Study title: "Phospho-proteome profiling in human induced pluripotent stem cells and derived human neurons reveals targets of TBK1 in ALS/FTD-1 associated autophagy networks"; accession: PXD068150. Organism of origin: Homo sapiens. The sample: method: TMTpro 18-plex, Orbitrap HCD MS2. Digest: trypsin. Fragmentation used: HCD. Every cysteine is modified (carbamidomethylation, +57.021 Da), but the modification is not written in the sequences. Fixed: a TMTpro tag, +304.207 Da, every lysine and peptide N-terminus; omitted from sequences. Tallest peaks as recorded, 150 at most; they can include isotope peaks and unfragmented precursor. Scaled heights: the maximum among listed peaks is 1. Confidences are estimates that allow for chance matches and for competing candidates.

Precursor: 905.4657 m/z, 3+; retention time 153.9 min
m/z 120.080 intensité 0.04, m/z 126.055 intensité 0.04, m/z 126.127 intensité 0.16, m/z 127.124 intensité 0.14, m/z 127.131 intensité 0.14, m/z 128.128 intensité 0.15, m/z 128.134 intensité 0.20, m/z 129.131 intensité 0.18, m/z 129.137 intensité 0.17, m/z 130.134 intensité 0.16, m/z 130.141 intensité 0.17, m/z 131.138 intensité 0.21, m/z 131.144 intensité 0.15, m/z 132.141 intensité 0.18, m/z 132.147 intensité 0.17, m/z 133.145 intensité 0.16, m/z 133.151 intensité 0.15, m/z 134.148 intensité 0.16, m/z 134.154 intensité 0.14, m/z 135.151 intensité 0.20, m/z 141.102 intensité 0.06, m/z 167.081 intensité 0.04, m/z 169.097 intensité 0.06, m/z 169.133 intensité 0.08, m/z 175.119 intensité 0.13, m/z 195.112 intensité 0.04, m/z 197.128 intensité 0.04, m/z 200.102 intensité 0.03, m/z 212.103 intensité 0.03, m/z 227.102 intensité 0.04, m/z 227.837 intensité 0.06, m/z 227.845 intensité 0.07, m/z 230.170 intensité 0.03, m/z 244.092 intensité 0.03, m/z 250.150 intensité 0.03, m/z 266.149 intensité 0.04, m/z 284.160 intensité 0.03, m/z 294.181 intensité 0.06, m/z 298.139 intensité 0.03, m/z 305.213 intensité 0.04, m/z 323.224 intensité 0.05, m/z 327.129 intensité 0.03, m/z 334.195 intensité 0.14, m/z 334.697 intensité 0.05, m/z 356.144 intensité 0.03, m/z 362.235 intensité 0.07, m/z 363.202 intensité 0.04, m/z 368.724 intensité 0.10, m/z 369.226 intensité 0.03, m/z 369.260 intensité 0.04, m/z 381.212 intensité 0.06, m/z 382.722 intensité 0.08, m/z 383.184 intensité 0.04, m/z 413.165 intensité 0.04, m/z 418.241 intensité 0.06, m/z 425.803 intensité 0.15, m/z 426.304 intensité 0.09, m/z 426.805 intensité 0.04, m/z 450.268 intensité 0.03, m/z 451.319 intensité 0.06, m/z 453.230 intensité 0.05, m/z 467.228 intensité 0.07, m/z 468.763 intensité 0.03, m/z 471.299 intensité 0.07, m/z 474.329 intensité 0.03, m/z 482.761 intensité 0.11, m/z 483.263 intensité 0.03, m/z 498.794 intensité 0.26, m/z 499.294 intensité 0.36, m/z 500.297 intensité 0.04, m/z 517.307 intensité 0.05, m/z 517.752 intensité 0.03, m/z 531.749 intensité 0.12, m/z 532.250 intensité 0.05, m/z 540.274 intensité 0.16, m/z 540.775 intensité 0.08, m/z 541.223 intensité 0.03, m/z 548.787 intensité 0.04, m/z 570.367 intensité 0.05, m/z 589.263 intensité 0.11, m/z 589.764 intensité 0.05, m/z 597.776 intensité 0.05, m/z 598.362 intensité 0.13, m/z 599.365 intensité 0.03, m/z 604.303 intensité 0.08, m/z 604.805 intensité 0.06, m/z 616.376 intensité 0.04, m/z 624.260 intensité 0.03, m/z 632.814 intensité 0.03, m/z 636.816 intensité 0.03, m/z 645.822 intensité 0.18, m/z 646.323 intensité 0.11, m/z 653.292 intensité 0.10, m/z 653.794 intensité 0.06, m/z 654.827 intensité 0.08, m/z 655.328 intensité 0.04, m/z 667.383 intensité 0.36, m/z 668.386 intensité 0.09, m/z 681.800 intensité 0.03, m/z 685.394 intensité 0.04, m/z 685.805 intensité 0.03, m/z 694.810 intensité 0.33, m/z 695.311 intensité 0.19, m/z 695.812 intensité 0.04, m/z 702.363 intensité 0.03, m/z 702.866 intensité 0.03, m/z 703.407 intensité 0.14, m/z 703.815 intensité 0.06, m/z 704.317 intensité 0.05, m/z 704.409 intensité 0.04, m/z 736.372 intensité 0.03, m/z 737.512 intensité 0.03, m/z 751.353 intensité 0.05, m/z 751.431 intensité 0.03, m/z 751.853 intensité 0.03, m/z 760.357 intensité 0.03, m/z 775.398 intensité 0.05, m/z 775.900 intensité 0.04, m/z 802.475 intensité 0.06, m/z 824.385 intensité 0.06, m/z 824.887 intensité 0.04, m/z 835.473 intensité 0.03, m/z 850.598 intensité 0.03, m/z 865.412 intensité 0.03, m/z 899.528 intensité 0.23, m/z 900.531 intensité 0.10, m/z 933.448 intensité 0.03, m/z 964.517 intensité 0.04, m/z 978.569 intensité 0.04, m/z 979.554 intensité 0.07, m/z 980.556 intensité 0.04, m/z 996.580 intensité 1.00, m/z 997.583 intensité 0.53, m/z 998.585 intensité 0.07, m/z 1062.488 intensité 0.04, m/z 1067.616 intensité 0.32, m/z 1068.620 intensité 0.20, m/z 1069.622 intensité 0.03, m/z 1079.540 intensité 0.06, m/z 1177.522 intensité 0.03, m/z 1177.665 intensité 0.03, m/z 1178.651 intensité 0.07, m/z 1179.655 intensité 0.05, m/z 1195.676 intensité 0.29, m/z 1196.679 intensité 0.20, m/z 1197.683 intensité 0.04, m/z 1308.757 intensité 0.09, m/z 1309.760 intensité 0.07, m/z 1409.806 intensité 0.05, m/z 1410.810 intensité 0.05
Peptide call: GHVS[+79.9663]PAEDQTIQAPPVSVSALAR 0.99
Chemical formula: C108[13C]7H190N31[15N]2O40P
Theoretical neutral mass: 2713.3761 Da
Mass error: -0.3 ppm
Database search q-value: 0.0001
Protein match: Run domain Beclin-1-interacting and cysteine-rich domain-containing protein (RUBCN, Q92622)
Protein positions: 263-285
What each peak is: 996.580 [y10], 997.583 [y10 iso1], 499.294 [b2], 667.383 [b4-H3PO4], 694.810 [b10-H2O 2+], 1067.616 [y11], 1195.676 [y12], 498.794 [y10 2+], 899.528 [y9], 131.138 [reporter ion], 135.151 [reporter ion], 1068.620 [y11 iso1], 1196.679 [y12 iso1], 128.134 [reporter ion], 695.311 [b10-H2O 2+ iso1], 129.131 [reporter ion], 132.141 [reporter ion], 129.137 [reporter ion], 132.147 [reporter ion], 130.141 [reporter ion], 134.148 [reporter ion], 133.145 [reporter ion], 540.274 [b8-H3PO4 2+], 130.134 [reporter ion], 126.127 [reporter ion], 128.128 [reporter ion], 133.151 [reporter ion], 131.144 [reporter ion], 127.131 [reporter ion], 127.124 [reporter ion], 334.195 [b4-H3PO4 2+], 134.154 [reporter ion], 703.407 [y7], 175.119 [y1], 598.362 [b3], 531.749 [b7 2+], 482.761 [b7-H3PO4 2+], 589.263 [b8 2+], 653.292 [b9 2+], 900.531 [y9 iso1], 1308.757 [y13], 668.386 [b4-H3PO4 iso1], 654.827 [b10-H3PO4 2+], 382.722 [b5-H3PO4 2+], 540.775 [b8-H3PO4 2+ iso1], 604.303 [b9-H3PO4 2+], 169.133 [PV-CO internal], 979.554 [y10-NH3], 1309.760 [y13 iso1], 1178.651 [y12-NH3], 471.299 [a2], 467.228 [b6 2+], 998.585 [y10 iso2], 362.235 [b1], 653.794 [b9 2+ iso1], 824.385 [b12 2+], 141.102 [PA-CO internal], 703.815 [b10 2+], 802.475 [y8], 381.212 [PPVS internal], 294.181 [PPV internal], 418.241 [b6-H3PO4 2+], 1079.540 [b8-H3PO4], 604.805 [b9-H3PO4 2+ iso1], 169.097 [PA internal], 1409.806 [y14], 517.307 [y5], 589.764 [b8 2+ iso1], 704.317 [b10 2+ iso1], 532.250 [b7 2+ iso1], 775.398 [b12-H3PO4 2+], 334.697 [b4-H3PO4 2+ iso1], 570.367 [a3], 751.353 [b11-H2O 2+], 1179.655 [y12-NH3 iso1], 1410.810 [y14 iso1], 655.328 [b10-H3PO4 2+ iso1], 695.812 [b10-H2O 2+ iso2], 197.128 [PV internal], 685.394 [y7-H2O], 775.900 [b12-H3PO4 2+ iso1], 413.165 [PAED internal], 195.112 [PP internal], 1062.488 [b7], 305.213 [intact tag], 704.409 [y7 iso1], 978.569 [y10-H2O], 266.149 [APP internal], 980.556 [y10-NH3 iso1], 616.376 [y6], 1197.683 [y12 iso2], 964.517 [b7-H3PO4], 500.297 [b2 iso1], 824.887 [b12 2+ iso1], 383.184 [b4 2+], 1177.522 [b8], 1069.622 [y11 iso2], 284.160 [PVS internal], 760.357 [b11 2+], 244.092 [DQ internal], 599.365 [b3 iso1], 450.268 [y9 2+], 298.139 [PAE internal], 1177.665 [y12-H2O], 483.263 [b7-H3PO4 2+ iso1], 751.853 [b11-H2O 2+ iso1], 250.150 [b2 2+], 933.448 [b6], 541.223 [PAEDQ internal], 835.473 [b6-H3PO4], 200.102 [QA internal]